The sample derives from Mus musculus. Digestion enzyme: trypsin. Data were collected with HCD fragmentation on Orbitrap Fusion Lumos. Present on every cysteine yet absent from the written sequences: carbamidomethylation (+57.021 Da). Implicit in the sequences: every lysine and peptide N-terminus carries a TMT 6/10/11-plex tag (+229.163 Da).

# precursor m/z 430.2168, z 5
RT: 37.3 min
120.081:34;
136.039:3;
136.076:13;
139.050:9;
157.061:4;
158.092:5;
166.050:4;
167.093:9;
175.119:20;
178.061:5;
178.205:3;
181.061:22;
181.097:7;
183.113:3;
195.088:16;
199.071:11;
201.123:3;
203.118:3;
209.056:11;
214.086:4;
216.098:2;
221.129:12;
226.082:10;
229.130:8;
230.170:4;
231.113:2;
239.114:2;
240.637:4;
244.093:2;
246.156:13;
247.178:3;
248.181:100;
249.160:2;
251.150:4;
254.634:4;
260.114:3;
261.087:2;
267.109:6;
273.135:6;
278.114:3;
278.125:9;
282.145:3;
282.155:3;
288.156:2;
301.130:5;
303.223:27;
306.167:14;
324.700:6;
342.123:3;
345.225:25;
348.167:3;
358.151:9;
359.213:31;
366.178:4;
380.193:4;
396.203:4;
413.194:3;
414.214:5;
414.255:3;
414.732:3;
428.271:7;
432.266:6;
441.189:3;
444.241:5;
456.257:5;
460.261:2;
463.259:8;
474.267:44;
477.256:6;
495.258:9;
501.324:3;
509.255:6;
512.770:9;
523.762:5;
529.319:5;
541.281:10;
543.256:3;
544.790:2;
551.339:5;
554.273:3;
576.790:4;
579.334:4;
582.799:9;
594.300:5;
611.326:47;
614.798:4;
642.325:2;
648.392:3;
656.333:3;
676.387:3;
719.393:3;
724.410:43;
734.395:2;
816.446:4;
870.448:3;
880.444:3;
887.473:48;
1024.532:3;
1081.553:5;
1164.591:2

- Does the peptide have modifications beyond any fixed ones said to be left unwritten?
  Yes. Modification(s): oxidation on M7.

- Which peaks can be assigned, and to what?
  175.119 = y1, 246.156 = y2, 345.225 = y3, 474.267 = y4, 611.326 = y5, 306.167 = y5^2, 724.410 = y6, 887.473 = y7, 444.241 = y7^2, 1024.532 = y8, 512.770 = y8^2, 1081.553 = y9, 541.281 = y9^2, 614.798 = y10^2, 359.213 = b1, 158.092 = y1-NH3, 229.130 = y2-NH3, 456.257 = y4-H2O, 594.300 = y5-NH3, 870.448 = y7-NH3, 1164.591 = y10-CH4SO, 582.799 = y10-CH4SO^2, 167.093 = internal GH-CO, 195.088 = internal GH, 239.114 = internal HE-CO, 251.150 = internal LH, 267.109 = internal HE, 273.135 = internal HY-CO, 301.130 = internal HY, 342.123 = internal M[+15.9949]GH, 348.167 = internal HEV-H2O, 358.151 = internal GHY, 366.178 = internal HEV, 380.193 = internal LHE, 414.214 = internal HYL, 543.256 = internal YLHE, 120.081 = immonium F, 136.076 = immonium Y, 230.170 = tag ion

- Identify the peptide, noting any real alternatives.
  ENPTTFM[+15.9949]GHYLHEVAR (99%)

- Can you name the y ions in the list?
  y1, y2, y3, y4, y5, y6, y7, y8, y9 and y10.

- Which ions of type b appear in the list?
  b1.

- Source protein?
  Albumin (Alb, P07724), residues 153 to 168.

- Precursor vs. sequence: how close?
  The calculated m/z comes out at 430.2166, for an error of +0.4 ppm.